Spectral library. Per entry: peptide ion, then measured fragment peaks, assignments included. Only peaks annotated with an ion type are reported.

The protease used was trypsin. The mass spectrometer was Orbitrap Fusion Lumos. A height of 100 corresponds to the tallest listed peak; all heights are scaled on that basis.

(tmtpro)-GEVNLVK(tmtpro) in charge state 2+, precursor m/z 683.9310
<peaks>
picco 305.21 int. 21 (intact tag)
picco 327.20 int. 3 (internal VNL)
picco 362.24 int. 15 (b(1))
picco 451.32 int. 100 (y(1))
picco 463.28 int. 10 (a(2))
picco 491.28 int. 49 (b(2))
picco 550.39 int. 49 (y(2))
picco 562.35 int. 14 (a(3))
picco 590.35 int. 42 (b(3))
picco 663.47 int. 25 (y(3))
picco 674.93 int. 8 (precursor-H2O 2+)
picco 675.42 int. 20 (precursor-NH3 2+)
picco 676.40 int. 6 (a(4))
picco 704.39 int. 73 (b(4))
picco 760.49 int. 4 (y(4)-NH3)
picco 777.51 int. 36 (y(4))
picco 789.48 int. 20 (a(5))
picco 817.47 int. 93 (b(5))
picco 876.58 int. 18 (y(5))
picco 888.55 int. 8 (a(6))
picco 899.51 int. 3 (b(6)-NH3)
picco 916.54 int. 83 (b(6))
picco 1005.63 int. 7 (y(6))
</peaks>
P(correct): 0.99

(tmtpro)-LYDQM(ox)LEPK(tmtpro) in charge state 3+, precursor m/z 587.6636
<peaks>
picco 136.08 int. 7 (immonium Y)
picco 244.09 int. 7 (internal DQ)
picco 274.69 int. 15 (y(2) 2+)
picco 279.10 int. 6 (internal YD)
picco 305.21 int. 13 (intact tag)
picco 390.30 int. 5 (a(1))
picco 418.30 int. 34 (b(1))
picco 451.32 int. 38 (y(1))
picco 548.37 int. 100 (y(2))
picco 581.36 int. 24 (b(2))
picco 659.40 int. 8 (y(3)-H2O)
picco 677.42 int. 6 (y(3))
picco 696.39 int. 40 (b(3))
picco 790.50 int. 4 (y(4))
picco 796.45 int. 5 (a(4))
picco 807.43 int. 4 (b(4)-NH3)
picco 824.45 int. 42 (b(4))
picco 907.48 int. 6 (b(5)-CH4SO)
picco 971.48 int. 16 (b(5))
</peaks>
P(correct): 0.99